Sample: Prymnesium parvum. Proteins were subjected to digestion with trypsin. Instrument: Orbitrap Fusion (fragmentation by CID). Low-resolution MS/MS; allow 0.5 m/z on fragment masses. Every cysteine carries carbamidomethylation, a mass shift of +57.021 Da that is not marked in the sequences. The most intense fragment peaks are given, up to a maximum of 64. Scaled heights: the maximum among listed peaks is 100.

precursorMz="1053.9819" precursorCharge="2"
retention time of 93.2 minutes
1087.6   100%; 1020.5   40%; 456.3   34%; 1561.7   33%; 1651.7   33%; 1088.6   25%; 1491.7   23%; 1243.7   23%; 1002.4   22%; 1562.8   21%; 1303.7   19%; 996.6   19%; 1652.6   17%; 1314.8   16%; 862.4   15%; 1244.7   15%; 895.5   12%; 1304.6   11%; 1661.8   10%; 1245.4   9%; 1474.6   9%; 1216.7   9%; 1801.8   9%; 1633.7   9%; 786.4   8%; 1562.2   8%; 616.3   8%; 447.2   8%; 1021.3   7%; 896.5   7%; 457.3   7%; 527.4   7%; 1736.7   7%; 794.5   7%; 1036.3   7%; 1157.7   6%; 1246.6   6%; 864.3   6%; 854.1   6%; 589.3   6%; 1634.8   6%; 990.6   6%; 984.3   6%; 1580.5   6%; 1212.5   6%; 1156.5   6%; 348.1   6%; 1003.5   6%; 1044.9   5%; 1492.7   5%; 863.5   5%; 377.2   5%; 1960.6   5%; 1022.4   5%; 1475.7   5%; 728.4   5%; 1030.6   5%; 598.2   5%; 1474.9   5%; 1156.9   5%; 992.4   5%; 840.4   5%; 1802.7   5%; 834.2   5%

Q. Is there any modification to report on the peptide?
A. Negative.

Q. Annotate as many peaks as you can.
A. y(3) = 377.2, y(5) = 589.3, y(8) = 862.4, y(10) = 990.6, y(11) = 1087.6, y(12) = 1216.7, y(13) = 1303.7, y(15) = 1491.7, y(17)^2 = 840.4, y(18) = 1736.7, b(7) = 616.3, b(11) = 1020.5, b(14) = 1245.4, b(20) = 1801.8, y(15)-NH3 = 1474.6, y(17)-H2O = 1661.8, b(7)-H2O = 598.2, b(9)-H2O = 786.4, b(11)-H2O = 1002.4, b(13)-H2O = 1156.5, a(11) = 992.4, b(11)-H2O+i = 1003.5, b(11)+i = 1021.3, y(11)+i = 1088.6, b(14)+i = 1246.6, y(13)+i = 1304.6, y(15)+i = 1492.7, b(20)+i = 1802.7

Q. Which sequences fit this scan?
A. GEAIGGMGMSEPGAGTDVLAMR 0.99

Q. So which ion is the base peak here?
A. m/z 1087.6 is labelled y(11), which refers to the last 11 residues (PGAGTDVLAMR), charge 1+.

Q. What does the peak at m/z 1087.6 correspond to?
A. That peak, m/z 1087.6, is y(11): the last 11 residues (PGAGTDVLAMR), charge 1+.